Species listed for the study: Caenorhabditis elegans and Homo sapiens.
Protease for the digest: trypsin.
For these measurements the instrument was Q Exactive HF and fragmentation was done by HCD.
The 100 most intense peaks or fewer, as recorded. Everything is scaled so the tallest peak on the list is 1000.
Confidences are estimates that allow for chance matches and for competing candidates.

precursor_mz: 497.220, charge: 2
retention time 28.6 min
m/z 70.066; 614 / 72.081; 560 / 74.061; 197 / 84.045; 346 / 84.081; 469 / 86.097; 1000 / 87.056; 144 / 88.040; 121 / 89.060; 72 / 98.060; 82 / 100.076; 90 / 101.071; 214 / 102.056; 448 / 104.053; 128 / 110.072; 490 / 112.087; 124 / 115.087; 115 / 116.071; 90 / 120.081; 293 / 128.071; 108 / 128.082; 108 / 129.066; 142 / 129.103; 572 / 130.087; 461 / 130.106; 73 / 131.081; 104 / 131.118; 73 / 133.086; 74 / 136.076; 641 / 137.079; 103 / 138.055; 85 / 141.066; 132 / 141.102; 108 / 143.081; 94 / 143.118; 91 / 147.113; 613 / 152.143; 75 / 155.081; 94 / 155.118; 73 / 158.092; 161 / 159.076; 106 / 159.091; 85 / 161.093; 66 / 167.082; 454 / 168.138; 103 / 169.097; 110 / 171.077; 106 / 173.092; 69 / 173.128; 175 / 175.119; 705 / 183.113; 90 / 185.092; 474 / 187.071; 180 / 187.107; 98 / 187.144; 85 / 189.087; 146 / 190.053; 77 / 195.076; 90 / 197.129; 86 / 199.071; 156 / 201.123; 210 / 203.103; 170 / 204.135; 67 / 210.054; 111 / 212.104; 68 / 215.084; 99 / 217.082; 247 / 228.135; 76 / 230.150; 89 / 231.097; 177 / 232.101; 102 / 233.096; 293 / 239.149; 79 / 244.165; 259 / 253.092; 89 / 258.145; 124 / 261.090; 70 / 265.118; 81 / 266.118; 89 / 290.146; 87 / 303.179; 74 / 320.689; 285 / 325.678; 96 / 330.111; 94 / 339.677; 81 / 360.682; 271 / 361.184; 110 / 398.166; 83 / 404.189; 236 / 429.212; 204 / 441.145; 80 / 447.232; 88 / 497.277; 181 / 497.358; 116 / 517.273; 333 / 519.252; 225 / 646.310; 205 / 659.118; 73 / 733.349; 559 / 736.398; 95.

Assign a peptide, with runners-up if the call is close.
EMSELNDR (98%)

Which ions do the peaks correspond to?
84.045 imm(E-H2O) | 86.097 imm(L/I) | 87.056 imm(N) | 88.040 imm(D) | 102.056 a1 | 104.053 imm(M) | 112.087 imm(R-NH3) | 158.092 y1-NH3 | 175.119 y1 | 233.096 a2 | 261.090 b2 | 290.146 y2 | 330.111 b3-H2O | 404.189 y3 | 517.273 y4 | 646.310 y5 | 733.349 y6

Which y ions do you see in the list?
y1, y2, y3, y4, y5 and y6.

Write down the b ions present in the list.
b2.

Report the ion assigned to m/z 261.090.
The ion observed at m/z 261.090 is b2. It represents the first 2 residues (EM), charge 1+.